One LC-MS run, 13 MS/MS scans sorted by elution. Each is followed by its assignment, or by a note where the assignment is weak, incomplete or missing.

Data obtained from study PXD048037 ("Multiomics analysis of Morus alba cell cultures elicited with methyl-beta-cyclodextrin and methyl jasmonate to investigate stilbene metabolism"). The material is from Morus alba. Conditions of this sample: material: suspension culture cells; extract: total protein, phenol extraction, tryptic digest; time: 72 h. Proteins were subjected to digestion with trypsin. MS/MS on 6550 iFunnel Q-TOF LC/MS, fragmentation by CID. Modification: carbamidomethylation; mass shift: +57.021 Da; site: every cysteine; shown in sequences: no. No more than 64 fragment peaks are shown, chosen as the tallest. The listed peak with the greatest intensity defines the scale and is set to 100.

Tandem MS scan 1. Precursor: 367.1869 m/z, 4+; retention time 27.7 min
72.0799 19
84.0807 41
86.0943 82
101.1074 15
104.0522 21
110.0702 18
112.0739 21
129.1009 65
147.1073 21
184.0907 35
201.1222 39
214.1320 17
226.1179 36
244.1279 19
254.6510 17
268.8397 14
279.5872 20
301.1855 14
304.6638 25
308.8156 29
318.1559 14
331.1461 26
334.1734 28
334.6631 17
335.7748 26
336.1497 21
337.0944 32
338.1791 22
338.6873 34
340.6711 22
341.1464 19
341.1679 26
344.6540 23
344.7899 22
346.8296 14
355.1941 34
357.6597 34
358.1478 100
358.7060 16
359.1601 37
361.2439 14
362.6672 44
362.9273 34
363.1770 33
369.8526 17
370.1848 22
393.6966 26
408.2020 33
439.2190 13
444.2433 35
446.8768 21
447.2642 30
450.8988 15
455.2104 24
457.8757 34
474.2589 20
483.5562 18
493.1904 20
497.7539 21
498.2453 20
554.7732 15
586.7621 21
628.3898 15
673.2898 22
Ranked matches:
1. DKDLAHIEEHMK, probability 85%
2. something unlisted, probability 15%
Matched intensity: 35%
Labelled peaks: 673.2898: y5; 393.6966: y6++; 369.8526: y9+++; 408.2020: y10+++; 450.8988: y11+++; 244.1279: b2; 359.1601: b3; 340.6711: b6++; 129.1009: y1-H2O; 226.1179: b2-H2O; 341.1464: b3-H2O; 455.2104: b4-NH3; 362.9273: prec-NH3++++; 84.0807: K-NH3 immonium; 86.0943: L/I immonium; 101.1074: K immonium; 104.0522: M immonium; 110.0702: H immonium; 363.1770: prec-NH3++++ isotope; 370.1848: y9+++ isotope

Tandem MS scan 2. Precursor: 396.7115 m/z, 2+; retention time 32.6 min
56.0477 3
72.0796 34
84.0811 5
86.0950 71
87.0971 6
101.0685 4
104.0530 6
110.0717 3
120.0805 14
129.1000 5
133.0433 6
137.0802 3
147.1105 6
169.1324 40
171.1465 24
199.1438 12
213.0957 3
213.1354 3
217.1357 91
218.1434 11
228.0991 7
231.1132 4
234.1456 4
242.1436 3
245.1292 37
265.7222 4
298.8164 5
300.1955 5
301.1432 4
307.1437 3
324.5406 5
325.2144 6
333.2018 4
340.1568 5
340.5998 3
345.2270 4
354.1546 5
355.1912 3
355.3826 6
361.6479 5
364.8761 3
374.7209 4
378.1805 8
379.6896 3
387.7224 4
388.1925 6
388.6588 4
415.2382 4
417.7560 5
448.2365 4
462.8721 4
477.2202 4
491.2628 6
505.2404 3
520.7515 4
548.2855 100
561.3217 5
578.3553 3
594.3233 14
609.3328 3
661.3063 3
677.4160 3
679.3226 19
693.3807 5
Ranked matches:
1. LMGLACK, probability 99%
Matched intensity: 54%
Labelled peaks: 147.1105: y1; 307.1437: y2; 378.1805: y3; 491.2628: y4; 548.2855: y5; 679.3226: y6; 245.1292: b2; 415.2382: b4; 217.1357: a2; 388.1925: prec-NH3++; 84.0811: K-NH3 immonium; 86.0950: L/I immonium; 104.0530: M immonium; 133.0433: C(cam) immonium; 87.0971: L/I immonium isotope

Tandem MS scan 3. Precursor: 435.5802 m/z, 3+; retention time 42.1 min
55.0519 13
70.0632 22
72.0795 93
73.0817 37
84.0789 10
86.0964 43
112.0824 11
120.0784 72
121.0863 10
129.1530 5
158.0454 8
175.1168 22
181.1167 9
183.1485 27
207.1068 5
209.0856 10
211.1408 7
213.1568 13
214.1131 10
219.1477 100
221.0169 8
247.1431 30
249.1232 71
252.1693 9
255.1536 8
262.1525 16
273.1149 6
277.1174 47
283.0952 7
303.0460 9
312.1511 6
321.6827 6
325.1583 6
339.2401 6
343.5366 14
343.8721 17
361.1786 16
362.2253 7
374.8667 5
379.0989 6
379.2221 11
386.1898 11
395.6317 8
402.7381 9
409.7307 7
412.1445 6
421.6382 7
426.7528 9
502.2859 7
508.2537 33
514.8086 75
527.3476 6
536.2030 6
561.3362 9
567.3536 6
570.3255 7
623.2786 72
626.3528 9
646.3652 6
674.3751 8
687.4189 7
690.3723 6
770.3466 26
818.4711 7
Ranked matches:
1. FEPIKESIVSR, probability 99%
Matched intensity: 43%
Labelled peaks: 175.1168: y1; 262.1525: y2; 181.1167: y3++; 561.3362: y5; 690.3723: y6; 818.4711: y7; 514.8086: y9++; 277.1174: b2; 570.3255: y10-H2O++; 249.1232: a2; 339.2401: internal-PIK; 70.0632: P immonium; 72.0795: V immonium; 86.0964: L/I immonium; 120.0784: F immonium

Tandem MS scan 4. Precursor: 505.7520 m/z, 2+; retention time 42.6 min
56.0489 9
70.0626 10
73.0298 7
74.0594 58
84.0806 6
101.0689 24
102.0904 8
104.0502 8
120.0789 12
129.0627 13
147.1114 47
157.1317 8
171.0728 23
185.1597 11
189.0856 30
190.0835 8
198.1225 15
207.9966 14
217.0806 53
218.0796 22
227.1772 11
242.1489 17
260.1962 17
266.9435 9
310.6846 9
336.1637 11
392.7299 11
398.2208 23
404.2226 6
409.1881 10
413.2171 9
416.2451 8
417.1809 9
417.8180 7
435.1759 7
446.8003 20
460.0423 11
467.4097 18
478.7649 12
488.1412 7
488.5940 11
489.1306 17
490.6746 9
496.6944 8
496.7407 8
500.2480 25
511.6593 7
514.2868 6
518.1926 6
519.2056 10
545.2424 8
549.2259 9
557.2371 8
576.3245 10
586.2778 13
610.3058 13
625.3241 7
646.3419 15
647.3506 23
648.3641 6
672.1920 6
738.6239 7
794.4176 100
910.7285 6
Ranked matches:
1. TDFANAMIK, probability 99%
Matched intensity: 40%
Labelled peaks: 147.1114: y1; 260.1962: y2; 647.3506: y6; 794.4176: y7; 217.0806: b2; 549.2259: b5; 417.1809: b4-H2O; 74.0594: a1; 189.0856: a2; 496.7407: prec-H2O++; 84.0806: K-NH3 immonium; 104.0502: M immonium; 120.0789: F immonium

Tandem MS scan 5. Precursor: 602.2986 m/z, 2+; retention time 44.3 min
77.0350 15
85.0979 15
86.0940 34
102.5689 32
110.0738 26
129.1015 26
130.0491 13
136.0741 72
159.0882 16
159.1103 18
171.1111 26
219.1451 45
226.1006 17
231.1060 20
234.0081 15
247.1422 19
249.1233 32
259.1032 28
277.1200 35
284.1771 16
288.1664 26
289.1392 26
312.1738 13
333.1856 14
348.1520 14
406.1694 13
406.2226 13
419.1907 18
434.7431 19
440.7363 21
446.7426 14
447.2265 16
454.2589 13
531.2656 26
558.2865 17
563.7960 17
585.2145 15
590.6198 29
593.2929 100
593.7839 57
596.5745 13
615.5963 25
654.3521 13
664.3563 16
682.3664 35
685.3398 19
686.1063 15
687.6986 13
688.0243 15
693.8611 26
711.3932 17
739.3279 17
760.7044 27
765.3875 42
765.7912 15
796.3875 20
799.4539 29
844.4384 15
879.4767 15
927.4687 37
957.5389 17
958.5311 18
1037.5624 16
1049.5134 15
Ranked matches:
1. EFELTHNWK, probability 85%
2. something unlisted, probability 15%
Matched intensity: 30%
Labelled peaks: 333.1856: y2; 447.2265: y3; 685.3398: y5; 927.4687: y7; 277.1200: b2; 129.1015: y1-H2O; 259.1032: b2-H2O; 739.3279: b6-H2O; 249.1233: a2; 593.2929: prec-H2O++; 593.7839: prec-NH3++; 86.0940: L/I immonium; 110.0738: H immonium

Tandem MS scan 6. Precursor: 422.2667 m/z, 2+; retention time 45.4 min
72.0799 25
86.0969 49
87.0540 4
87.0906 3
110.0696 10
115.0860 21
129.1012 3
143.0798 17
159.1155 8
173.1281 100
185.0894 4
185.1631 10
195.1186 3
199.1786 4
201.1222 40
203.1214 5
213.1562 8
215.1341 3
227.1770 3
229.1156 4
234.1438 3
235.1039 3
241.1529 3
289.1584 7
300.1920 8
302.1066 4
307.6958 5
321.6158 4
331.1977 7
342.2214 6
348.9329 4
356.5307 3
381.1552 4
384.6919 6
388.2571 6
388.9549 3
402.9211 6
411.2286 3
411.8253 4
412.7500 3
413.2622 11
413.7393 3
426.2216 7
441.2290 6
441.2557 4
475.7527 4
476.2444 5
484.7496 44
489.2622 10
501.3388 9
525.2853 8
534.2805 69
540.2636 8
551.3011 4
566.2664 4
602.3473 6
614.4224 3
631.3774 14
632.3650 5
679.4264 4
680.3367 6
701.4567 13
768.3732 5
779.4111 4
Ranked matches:
1. AASLLQIK, probability 95%
Matched intensity: 21%
Labelled peaks: 388.2571: y3; 501.3388: y4; 614.4224: y5; 701.4567: y6; 143.0798: b2; 129.1012: y1-H2O; 342.2214: y6-H2O++; 679.4264: b7-H2O; 115.0860: a2; 413.2622: prec-H2O++; 86.0969: L/I immonium
Probable second peptide in the scan: SLVSLDLNHNR (3+, m/z 423.23): 201.1222: b2; 300.1920: b3; 426.2216: y3; 540.2636: y4; 768.3732: y6

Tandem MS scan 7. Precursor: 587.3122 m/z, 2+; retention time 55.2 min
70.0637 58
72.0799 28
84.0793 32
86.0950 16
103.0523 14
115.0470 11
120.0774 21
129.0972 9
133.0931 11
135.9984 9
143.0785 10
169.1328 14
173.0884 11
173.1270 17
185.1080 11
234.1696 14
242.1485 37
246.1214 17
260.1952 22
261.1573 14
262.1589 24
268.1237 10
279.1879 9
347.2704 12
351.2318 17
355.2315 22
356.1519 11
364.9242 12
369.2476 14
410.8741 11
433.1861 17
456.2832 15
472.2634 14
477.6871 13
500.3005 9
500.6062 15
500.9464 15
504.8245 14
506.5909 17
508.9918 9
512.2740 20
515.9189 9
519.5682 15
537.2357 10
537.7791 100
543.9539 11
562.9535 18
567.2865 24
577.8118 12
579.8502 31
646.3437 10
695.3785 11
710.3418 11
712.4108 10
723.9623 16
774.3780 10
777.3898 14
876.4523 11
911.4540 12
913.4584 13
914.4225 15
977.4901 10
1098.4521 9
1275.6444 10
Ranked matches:
1. VPTVDGMVDLK, probability 99%
Matched intensity: 30%
Labelled peaks: 260.1952: y2; 777.3898: y7; 876.4523: y8; 977.4901: y9; 537.7791: y10++; 512.2740: b5; 914.4225: b9; 456.2832: y4-H2O; 169.1328: a2; 70.0637: P immonium; 72.0799: V immonium; 86.0950: L/I immonium

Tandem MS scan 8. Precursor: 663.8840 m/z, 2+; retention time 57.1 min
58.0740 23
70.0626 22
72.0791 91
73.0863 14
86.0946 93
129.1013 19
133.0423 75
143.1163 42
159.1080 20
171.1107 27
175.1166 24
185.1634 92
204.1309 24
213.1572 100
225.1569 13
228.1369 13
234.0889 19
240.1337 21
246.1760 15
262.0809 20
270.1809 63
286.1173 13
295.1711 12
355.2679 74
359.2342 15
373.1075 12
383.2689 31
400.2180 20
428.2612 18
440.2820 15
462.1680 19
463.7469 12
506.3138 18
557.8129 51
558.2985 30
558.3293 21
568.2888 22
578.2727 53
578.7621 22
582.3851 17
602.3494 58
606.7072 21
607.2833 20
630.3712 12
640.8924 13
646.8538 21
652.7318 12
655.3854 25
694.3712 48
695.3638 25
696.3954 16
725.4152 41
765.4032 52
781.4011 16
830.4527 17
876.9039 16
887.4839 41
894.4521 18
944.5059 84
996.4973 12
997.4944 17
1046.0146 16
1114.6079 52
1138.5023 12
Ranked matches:
1. LVGIGGIDPGTTVK, probability 90%
Matched intensity: 52%
Labelled peaks: 602.3494: y6; 830.4527: y8; 887.4839: y9; 944.5059: y10; 1114.6079: y12; 557.8129: y12++; 213.1572: b2; 270.1809: b3; 383.2689: b4; 440.2820: b5; 725.4152: b8; 129.1013: y1-H2O; 463.7469: y10-H2O++; 185.1634: a2; 355.2679: a4; 143.1163: internal-GI-CO; 171.1107: internal-GI; 70.0626: P immonium; 72.0791: V immonium; 86.0946: L/I immonium

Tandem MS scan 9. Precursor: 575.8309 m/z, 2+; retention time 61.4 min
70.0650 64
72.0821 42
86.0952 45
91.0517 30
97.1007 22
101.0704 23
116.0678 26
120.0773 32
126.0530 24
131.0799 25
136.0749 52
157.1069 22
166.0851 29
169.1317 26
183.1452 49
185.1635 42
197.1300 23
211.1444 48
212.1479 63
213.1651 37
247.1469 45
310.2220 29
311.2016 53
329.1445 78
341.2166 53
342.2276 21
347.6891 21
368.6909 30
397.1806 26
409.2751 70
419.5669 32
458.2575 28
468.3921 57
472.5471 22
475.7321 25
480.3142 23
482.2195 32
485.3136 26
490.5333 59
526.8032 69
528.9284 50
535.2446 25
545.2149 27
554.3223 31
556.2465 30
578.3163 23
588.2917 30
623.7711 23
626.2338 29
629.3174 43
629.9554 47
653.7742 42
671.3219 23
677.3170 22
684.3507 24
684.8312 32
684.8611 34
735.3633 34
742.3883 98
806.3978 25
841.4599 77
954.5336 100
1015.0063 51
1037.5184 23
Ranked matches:
1. VPLVAAYVYR, probability 90%
Matched intensity: 26%
Labelled peaks: 742.3883: y6; 841.4599: y7; 954.5336: y8; 197.1300: b2; 409.2751: b4; 480.3142: b5; 157.1069: y1-H2O; 169.1317: a2; 70.0650: P immonium; 72.0821: V immonium; 86.0952: L/I immonium; 136.0749: Y immonium

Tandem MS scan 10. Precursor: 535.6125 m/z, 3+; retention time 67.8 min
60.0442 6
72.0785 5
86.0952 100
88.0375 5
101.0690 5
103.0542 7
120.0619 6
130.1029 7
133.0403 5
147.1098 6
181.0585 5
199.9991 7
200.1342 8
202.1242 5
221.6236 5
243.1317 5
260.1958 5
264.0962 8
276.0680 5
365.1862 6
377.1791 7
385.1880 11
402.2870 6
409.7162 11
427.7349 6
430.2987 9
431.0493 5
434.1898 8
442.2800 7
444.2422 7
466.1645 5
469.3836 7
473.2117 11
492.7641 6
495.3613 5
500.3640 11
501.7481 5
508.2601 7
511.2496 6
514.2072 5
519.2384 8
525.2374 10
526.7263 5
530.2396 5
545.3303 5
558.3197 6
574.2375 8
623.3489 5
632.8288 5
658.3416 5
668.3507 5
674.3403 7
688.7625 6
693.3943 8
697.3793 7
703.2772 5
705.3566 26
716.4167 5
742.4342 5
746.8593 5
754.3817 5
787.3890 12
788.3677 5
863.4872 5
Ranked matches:
1. IETELSNICDGILK, probability 90%
Matched intensity: 34%
Labelled peaks: 260.1958: y2; 430.2987: y4; 545.3303: y5; 705.3566: y6; 243.1317: b2; 787.3890: b7; 501.7481: y9-NH3++; 60.0442: S immonium; 86.0952: L/I immonium; 88.0375: D immonium

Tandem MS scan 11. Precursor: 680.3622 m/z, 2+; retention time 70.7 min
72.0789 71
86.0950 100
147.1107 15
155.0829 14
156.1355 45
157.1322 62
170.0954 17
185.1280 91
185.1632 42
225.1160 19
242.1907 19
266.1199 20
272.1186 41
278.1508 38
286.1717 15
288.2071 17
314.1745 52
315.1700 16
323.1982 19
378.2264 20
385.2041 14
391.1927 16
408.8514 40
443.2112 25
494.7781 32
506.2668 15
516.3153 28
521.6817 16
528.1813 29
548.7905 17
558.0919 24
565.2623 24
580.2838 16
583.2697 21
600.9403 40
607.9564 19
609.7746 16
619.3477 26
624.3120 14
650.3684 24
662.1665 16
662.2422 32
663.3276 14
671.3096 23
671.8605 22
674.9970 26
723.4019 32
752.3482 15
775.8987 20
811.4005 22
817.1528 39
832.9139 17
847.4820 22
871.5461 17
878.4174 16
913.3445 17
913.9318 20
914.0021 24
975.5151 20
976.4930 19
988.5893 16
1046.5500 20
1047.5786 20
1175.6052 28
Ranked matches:
1. LAEAENLLEVMK, probability 99%
Matched intensity: 34%
Labelled peaks: 147.1107: y1; 278.1508: y2; 506.2668: y4; 619.3477: y5; 975.5151: y8; 1046.5500: y9; 1175.6052: y10; 185.1280: b2; 314.1745: b3; 385.2041: b4; 157.1322: a2; 286.1717: a3; 671.8605: prec-NH3++; 72.0789: V immonium; 86.0950: L/I immonium

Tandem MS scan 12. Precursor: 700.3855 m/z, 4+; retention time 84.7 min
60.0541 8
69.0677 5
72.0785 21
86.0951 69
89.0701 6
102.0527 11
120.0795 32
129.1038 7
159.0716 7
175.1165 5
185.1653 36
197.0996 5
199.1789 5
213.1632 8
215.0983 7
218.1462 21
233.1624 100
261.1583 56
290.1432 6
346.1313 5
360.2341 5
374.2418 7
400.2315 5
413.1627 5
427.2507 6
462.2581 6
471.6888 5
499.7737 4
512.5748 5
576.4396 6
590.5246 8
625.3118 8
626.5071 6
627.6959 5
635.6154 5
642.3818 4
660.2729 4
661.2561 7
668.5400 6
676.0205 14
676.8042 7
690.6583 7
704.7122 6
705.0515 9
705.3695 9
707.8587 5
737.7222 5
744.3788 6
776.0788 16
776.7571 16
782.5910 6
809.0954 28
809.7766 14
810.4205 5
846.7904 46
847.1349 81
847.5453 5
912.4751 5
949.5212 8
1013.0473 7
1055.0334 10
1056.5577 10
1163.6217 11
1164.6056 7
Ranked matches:
1. FILVDVSEEEIELRKPELGIVGDAK, probability 90%
Matched intensity: 53%
Labelled peaks: 218.1462: y2; 499.7737: y10++; 1013.0473: y18++; 1056.5577: y19++; 704.7122: y19+++; 737.7222: y20+++; 1163.6217: y21++; 776.0788: y21+++; 809.0954: y22+++; 846.7904: y23+++; 261.1583: b2; 374.2418: b3; 949.5212: b16++; 233.1624: a2; 427.2507: internal-LVDV; 72.0785: V immonium; 86.0951: L/I immonium; 120.0795: F immonium; 705.0515: y19+++ isotope

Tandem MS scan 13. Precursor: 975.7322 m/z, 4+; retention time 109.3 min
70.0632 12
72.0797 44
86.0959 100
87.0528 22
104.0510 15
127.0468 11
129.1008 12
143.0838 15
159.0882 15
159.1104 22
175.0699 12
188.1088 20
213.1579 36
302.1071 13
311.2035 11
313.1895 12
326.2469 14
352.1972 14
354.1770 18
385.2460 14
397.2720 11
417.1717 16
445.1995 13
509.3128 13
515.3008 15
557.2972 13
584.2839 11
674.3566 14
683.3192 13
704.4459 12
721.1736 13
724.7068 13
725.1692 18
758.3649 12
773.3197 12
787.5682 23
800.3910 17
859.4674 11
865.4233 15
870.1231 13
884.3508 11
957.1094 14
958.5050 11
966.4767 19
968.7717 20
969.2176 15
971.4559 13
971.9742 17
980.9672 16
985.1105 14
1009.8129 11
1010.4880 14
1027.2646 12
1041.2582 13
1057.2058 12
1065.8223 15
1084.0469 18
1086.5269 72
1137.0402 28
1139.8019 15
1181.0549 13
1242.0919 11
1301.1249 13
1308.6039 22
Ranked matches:
1. LVLACGGEALNSVDDLTPDCLGWAGLVYEHVLGEEK, probability 60%
2. something unlisted, probability 40%
Labelled peaks: 674.3566: y6; 1086.5269: y19++; 1137.0402: y20++; 758.3649: y20+++; 1308.6039: y23++; 1010.4880: y27+++; 213.1579: b2; 326.2469: b3; 397.2720: b4; 800.3910: b8; 129.1008: y1-H2O; 445.1995: y4-NH3; 557.2972: y5-H2O; 971.9742: y17-NH3++; 1242.0919: y22-H2O++; 971.4559: prec-NH3++++; 70.0632: P immonium; 72.0797: V immonium; 86.0959: L/I immonium; 159.0882: W immonium